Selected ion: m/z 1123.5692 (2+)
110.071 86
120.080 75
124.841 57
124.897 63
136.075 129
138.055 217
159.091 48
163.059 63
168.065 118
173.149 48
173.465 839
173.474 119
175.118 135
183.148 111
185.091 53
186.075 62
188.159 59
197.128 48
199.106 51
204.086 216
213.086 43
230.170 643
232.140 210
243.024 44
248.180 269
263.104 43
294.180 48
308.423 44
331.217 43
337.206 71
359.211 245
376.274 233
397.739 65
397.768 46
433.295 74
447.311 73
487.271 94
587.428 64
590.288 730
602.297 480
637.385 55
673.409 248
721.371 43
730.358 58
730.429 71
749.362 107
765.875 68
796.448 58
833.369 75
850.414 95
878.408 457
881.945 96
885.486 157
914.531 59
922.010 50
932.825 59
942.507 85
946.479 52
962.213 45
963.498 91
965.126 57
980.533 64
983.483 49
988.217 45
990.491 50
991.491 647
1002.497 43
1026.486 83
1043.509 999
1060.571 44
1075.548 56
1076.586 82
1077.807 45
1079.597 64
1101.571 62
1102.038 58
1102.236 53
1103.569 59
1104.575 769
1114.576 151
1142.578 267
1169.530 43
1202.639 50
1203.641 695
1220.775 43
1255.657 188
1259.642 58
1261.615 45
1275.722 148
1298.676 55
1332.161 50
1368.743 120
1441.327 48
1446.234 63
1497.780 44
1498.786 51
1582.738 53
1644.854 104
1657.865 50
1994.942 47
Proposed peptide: [TMT6plex]-EQDFELLVPLGADGTAEGR
Confidence: very likely
Close rivals: none close
Mods: a TMT 6/10/11-plex tag on the N-terminus; Monoisotopic mass: 2245.1429 Da; Share of listed intensity explained: 56%; Backbone bonds with an ion: 12 of 18; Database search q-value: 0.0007; From protein: Probable alpha/beta-glucosidase agdC (CTHT_0050770, G0SD45); Order taken from the database: P9-L10, G11-D13, G14-E17
Peak identities: imm(F) = 120.08, y1+ = 175.12, internal-VP = 197.13, cleaved tag = 230.17, y2+ = 232.14, internal-DF = 263.10, a1+ = 331.22, b1+ = 359.21, b2+ = 487.27, y6+ = 590.29, b3+ = 602.30, a4+ = 721.37, b4+ = 749.36, y9+ = 833.37, a5+ = 850.41, b5+ = 878.41, a6+ = 963.50, b6+ = 991.49, y11-NH3+ = 1026.49, y11+ = 1043.51, a7+ = 1076.59, b7+ = 1104.58, prec-H2O++ = 1114.58, y12+ = 1142.58, b8+ = 1203.64, y13+ = 1255.66, y14+ = 1368.74, y15+ = 1497.78, y15+ M+1 = 1498.79, y16+ = 1644.85

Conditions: Material from Thermochaetoides thermophila was analysed. Conditions of this sample: strain: CGMCC 3.17990; material: mycelium; medium: CCM medium; time: 3 days growth; temperature: 30, 50 and 55 °C mixed in one TMT set; fraction: 5. Peptides were produced with trypsin as the protease. The instrument was Q Exactive Plus, and the fragmentation method was HCD.